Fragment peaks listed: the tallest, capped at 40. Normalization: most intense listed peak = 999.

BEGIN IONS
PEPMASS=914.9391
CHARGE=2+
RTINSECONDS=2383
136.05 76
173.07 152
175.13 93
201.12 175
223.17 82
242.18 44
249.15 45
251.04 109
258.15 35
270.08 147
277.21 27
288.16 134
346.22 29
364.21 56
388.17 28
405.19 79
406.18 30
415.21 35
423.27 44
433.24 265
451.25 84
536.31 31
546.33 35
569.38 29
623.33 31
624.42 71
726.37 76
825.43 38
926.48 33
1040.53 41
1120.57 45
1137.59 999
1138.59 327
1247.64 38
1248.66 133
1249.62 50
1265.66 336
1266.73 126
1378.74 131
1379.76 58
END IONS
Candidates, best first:
  SISYIQPNTVCFWDR 99%
Modifications: none
Molecular formula: C83H121N21O24S
Monoisotopic mass: 1827.8614 Da
Precursor mass error: +1.2 ppm
Matched intensity: 86%
Backbone bonds with an ion: 11 of 14
Protein: Myeloid-associated differentiation marker (Myadm, O35682)
Position in protein: 276-290
Protein's organism: Mus musculus
Observed mass: 1827.864 Da
Stretches of unproven order: S1-I2, F12-D14
Matched peaks:
Imm-Y	136.05
a2	173.07
y1	175.13
b2	201.12
b3-18	270.08
b3	288.16
a4	423.27
b4-18	433.24
b4	451.25
a5	536.31
b5-18	546.33
y9(2+)	569.38
y4	623.33
y10-18(2+)	624.42
y5	726.37
y6	825.43
y7	926.48
y8	1040.53
y9-17	1120.57
y9	1137.59
y9 M+1	1138.59
y10-18	1247.64
y10-17	1248.66
y10-17 M+1	1249.62
y10	1265.66
y10 M+1	1266.73
y11	1378.74
y11 M+1	1379.76

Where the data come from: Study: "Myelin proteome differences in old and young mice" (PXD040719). Sample species: Mus musculus. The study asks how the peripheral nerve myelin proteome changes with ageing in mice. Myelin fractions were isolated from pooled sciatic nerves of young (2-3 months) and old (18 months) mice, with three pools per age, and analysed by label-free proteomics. Myelin isolated by sucrose gradient ultracentrifugation; SDS/DTT lysis, iodoacetamide alkylation, acetone precipitation, LysC/trypsin digestion, HLB desalting; nanoAcquity C18 nanoLC with Orbitrap Fusion Lumos, label-free DDA, MaxQuant iBAQ. Sample conditions: strain: C57BL/6J; material: sciatic nerve myelin fraction (pooled nerves); extract: myelin isolated by sucrose gradient ultracentrifugation. Digestion: trypsin. The measurements used Orbitrap Fusion Lumos as the mass spectrometer and HCD for fragmentation. Fragment masses are of low resolution, good to about 0.5 m/z.